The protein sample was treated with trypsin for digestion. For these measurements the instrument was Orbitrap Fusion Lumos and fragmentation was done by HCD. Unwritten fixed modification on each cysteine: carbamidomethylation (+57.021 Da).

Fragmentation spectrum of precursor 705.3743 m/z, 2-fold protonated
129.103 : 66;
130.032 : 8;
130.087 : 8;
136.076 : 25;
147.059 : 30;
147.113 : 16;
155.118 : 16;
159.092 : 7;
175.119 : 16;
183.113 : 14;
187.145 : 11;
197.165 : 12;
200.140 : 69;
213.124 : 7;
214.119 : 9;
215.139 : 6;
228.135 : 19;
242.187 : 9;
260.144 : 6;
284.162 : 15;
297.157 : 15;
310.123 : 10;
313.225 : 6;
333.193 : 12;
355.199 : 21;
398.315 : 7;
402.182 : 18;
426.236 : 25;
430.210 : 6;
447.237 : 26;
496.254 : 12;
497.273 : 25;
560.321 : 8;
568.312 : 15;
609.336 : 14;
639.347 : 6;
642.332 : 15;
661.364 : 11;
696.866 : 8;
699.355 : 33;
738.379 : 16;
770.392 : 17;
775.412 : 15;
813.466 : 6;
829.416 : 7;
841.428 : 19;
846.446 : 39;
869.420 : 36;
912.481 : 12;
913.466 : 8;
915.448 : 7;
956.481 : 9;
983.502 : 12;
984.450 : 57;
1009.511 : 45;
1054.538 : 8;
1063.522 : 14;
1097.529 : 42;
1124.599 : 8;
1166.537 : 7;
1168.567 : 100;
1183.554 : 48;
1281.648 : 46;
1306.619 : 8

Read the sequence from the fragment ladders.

Precursor neutral mass is 1408.734 Da (m/z 705.3743, charge state 2+).

y ladder from the C-terminus, baseline water + proton = 19.018:
y1 175.119: +156.101 = R
y ion 496.254: +321.135 = an unresolved gap
y ion 609.336: +113.082 = L/I
y ion 738.379: +129.043 = E
y ion 869.420: +131.041 = M
y ion 984.450: +115.030 = D
y ion 1097.529: +113.079 = L/I
y ion 1168.567: +71.038 = A
y ion 1281.648: +113.081 = L/I
Last y ion to MH+: 128.09 = K

From the N-terminus, the b series, with one proton (1.007) as its origin:
b2 242.187: +241.180 = tentatively K + L/I, order unknown
b3 313.225: +71.038 = A

Partial sequence: KLALDMEL[gap 321.135]R. Mass does not tell L from I, so L stands for either.

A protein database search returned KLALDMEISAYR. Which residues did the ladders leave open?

SAY accounts for the 321.135 gap (calc. 321.132).
Calculated mass 1408.738 Da; observed 1408.734 Da.

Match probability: 0.99
Fragment matches: y1+ (175.119), y4+ (496.254), y5+ (609.336), y6+ (738.379), y7+ (869.420), y8+ (984.450), y9+ (1097.529), y10+ (1168.567), y11+ (1281.648), b2+ (242.187), b3+ (313.225), p-NH3++ (696.866), Y immonium (136.076)